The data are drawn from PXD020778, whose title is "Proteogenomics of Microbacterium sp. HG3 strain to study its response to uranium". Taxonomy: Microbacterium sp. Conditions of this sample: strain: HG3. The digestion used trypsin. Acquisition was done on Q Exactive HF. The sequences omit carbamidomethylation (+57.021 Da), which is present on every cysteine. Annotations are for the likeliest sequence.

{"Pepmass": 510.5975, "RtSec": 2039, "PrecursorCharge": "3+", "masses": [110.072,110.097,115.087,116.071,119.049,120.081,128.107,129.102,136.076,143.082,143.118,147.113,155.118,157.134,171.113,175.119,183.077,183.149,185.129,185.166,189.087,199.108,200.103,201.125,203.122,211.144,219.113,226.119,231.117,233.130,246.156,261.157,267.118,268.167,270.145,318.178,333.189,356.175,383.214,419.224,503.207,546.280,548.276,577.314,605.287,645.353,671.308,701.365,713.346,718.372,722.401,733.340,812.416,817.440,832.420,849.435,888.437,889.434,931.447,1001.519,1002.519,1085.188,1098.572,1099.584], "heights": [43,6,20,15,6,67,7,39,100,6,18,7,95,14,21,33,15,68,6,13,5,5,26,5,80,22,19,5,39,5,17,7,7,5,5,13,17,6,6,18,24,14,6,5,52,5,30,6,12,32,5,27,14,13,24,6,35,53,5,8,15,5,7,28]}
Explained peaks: 110.072 = H immonium, 120.081 = F immonium, 129.102 = y1-H2O, 147.113 = y1, 219.113 = b2, 261.157 = y2, 318.178 = y3, 356.175 = b3, 419.224 = y4, 503.207 = b4, 548.276 = y5, 605.287 = y6, 713.346 = b6, 718.372 = y7, 812.416 = b7, 817.440 = y8
Peptide call: FAHM(+15.99)PLVLGETGNK - very high, 99%
Molecular formula: C68H108N18O20S | Precursor error: -0.1 ppm | Bonds covered: 11 of 13 | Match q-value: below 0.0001 | Source protein: Glutamate--tRNA ligase (gltX, A0A4Y4B246)